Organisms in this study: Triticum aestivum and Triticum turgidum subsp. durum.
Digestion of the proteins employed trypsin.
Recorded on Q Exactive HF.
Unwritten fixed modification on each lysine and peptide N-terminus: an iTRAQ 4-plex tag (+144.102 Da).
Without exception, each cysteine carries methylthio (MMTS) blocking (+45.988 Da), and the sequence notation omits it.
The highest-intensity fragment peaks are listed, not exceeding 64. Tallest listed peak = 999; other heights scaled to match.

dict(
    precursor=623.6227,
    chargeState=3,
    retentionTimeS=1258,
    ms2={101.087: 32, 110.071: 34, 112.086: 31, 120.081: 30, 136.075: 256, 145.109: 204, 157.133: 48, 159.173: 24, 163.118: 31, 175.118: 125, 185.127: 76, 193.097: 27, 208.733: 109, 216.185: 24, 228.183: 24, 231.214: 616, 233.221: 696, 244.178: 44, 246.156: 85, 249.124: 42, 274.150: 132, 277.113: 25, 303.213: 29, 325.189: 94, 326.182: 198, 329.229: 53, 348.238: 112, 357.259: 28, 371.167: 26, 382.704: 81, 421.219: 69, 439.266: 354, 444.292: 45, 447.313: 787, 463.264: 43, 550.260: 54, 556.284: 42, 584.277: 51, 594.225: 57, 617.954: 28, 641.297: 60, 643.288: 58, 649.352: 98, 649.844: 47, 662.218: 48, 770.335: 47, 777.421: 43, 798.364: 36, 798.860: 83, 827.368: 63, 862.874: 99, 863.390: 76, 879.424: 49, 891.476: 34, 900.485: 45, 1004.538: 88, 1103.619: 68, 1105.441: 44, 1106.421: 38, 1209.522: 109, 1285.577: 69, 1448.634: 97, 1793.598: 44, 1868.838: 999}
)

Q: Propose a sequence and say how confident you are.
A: EFYGEGYDDSDKR
Estimated probability: 99%

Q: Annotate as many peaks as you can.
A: 1868.838 p+ | 447.313 y2+ | 136.075 imm(Y) | 145.109 whole tag | 274.150 b1+ | 175.118 y1+ | 1448.634 y11+ | 325.189 y4++ | 246.156 a1+ | 382.704 y5++ | 1285.577 y10+ | 421.219 b2+ | 827.368 b6+ | 641.297 b4+ | 643.288 y10++ | 550.260 y8++ | 584.277 b3+ | 879.424 y6+ | 770.335 b5+ | 1105.441 b8+ | 556.284 a3+ | 798.364 y12++ | 112.086 imm(R-NH3) | 120.081 imm(F) | 617.954 p-NH3+++
Another precursor seems to contribute: VLNTNVDGK (2+), giving 357.259 b2+ | 463.264 y3+ | 777.421 y6+ | 900.485 b7+ | 1004.538 y8+